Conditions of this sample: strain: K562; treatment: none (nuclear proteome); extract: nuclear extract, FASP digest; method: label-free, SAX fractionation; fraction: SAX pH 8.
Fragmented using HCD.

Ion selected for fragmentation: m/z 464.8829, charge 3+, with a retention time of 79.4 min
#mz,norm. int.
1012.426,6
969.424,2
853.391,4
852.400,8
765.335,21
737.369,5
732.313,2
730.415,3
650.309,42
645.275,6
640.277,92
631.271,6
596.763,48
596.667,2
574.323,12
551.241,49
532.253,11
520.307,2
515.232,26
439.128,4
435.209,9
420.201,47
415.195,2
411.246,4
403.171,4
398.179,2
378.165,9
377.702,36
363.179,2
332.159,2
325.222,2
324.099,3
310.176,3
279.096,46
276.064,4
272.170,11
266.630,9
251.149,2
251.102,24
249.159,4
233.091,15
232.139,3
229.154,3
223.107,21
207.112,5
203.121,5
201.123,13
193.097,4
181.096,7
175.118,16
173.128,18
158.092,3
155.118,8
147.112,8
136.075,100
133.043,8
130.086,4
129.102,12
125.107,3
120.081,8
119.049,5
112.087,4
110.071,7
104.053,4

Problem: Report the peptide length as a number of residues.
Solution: 10 residues.

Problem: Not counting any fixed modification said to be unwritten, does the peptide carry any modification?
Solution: Yep: carbamidomethylation on C4.

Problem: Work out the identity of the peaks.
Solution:
  175.118 y1
  272.170 y2
  377.702 y5++
  515.232 y7++
  596.763 y8++
  398.179 y8+++
  640.277 y9++
  201.123 b2
  158.092 y1-NH3
  411.246 y3-NH3
  737.369 y5-NH3
  852.400 y6-NH3
  1012.426 y7-NH3
  631.271 y9-H2O++
  173.128 a2
  223.107 internal SY-CO
  233.091 internal SY-H2O
  251.102 internal SY
  276.064 internal C(cam)D
  279.096 internal DY
  324.099 internal YC(cam)
  439.128 internal YC(cam)D
  112.087 imm R-NH3
  133.043 imm C(cam)
  136.075 imm Y

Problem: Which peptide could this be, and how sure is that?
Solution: LSYC(cam)DYYRPR (99%)